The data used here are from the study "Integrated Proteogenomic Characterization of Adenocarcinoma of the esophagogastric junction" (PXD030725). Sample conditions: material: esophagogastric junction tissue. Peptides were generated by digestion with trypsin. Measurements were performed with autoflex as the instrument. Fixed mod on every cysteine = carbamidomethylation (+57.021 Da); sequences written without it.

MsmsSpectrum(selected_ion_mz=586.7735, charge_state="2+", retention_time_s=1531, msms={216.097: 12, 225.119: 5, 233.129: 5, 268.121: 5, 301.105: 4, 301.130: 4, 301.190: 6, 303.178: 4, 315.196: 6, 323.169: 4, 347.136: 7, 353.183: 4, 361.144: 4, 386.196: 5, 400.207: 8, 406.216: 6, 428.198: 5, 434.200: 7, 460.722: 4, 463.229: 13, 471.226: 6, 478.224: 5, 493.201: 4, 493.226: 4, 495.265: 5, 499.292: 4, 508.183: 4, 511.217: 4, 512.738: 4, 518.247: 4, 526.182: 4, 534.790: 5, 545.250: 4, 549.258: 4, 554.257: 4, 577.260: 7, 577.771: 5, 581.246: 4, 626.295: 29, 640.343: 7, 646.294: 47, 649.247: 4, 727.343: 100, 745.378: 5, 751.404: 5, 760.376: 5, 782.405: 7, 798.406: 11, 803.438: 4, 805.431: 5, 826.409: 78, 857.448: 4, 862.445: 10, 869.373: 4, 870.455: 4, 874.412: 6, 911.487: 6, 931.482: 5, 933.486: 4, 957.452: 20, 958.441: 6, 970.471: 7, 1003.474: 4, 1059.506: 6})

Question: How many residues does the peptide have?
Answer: Number of residues: 12.

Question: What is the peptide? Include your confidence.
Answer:
* GGTMVTYGGMAK [confident, 99%]

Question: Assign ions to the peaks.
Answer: 216.10 -> b3, 347.14 -> b4, 406.22 -> y4, 428.20 -> b5-H2O, 463.23 -> y5, 549.26 -> y11-H2O 2+, 577.77 -> prec-H2O 2+, 626.30 -> y6, 727.34 -> y7, 826.41 -> y8, 957.45 -> y9